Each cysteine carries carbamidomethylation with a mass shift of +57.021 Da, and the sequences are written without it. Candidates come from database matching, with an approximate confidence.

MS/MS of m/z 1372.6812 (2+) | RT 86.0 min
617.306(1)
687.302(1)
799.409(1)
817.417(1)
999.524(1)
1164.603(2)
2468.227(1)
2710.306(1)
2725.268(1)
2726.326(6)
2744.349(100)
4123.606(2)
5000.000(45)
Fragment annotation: b5 at 617.306, b7 at 817.417, b10 at 1164.603, b6-NH3 at 687.302, b7-H2O at 799.409, b9-H2O at 999.524, p at 2744.349
ID: FQNVQSLSLFFANNQSDSDQTIIK 60%
Observed mass: 2743.348 Da

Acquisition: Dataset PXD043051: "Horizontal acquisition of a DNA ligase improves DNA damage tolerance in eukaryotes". The specimen is from Adineta vaga. Soluble protein extraction by Dounce lysis, dialysis, FASP tryptic digestion, nanoUHPLC (C18 25 cm) on timsTOF Pro (Bruker) nanoLC-MS/MS. Cleavage enzyme: trypsin. Spectra from timsTOF Pro.